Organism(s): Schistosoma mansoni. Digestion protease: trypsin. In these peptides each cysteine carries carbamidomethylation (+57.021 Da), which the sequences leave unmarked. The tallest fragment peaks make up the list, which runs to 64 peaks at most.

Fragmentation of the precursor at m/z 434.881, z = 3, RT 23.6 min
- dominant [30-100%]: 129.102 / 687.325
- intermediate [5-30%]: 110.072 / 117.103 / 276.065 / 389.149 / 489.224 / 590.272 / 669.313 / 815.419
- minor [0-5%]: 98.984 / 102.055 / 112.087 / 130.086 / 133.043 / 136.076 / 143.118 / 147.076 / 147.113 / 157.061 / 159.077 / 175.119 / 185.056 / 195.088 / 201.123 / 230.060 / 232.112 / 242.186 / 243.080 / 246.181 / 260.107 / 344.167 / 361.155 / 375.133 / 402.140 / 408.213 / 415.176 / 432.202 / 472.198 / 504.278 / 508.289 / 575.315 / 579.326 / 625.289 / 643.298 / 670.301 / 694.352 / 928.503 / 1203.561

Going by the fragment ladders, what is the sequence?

Precursor neutral mass is 1301.621 Da (m/z 434.881, charge state 3+).

The y ions, taken from the C-terminus, build up from water plus a proton (19.018):
y1 175.119: +156.101 = R
y3 432.202: +257.083 = a gap that fits C(+57.02) + P, or E + Q (order open)
y4 489.224: +57.022 = G
y5 590.272: +101.048 = T
y6 687.325: +97.053 = P
y7 815.419: +128.094 = K
y8 928.503: +113.084 = L/I
y10 1203.561: +275.058 = a gap that fits C(+57.02) + D (order open)
From the final y ion to the whole peptide (MH+): 99.07 = V

b ladder, read from the N-terminal end, beginning with a proton (1.007):
b2 260.107: +259.100 = a gap that fits C(+57.02) + V, or M + Q (order open)
b3 375.133: +115.026 = D

The complement of y 1203.561 lies 160.03 from b 260.107: C(+57.02)

What the steps support is VCDLKPTG{257.083}R; they leave the rest open. L = Leu or Ile.

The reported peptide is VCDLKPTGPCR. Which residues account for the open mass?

PC[+57.0215] weighs 257.083, for the gap of 257.083.
Total: 1301.622 Da calculated, 1301.621 Da from the precursor.

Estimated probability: 0.99
Peak annotations:
- y_1, 175.119
- y_3, 432.202
- y_4, 489.224
- y_5, 590.272
- y_6, 687.325
- y_6^2, 344.167
- y_7, 815.419
- y_7^2, 408.213
- y_8, 928.503
- y_10, 1203.561
- b_2, 260.107
- b_3, 375.133
- y_3-17, 415.176
- y_4-17, 472.198
- y_6-18, 669.313
- y_6-17, 670.301
- a_2, 232.112
- TG internal, 159.077
- LK internal, 242.186
- CD internal, 276.065
- CDL internal, 389.149
- R-17 immonium, 112.087
- C(cam) immonium, 133.043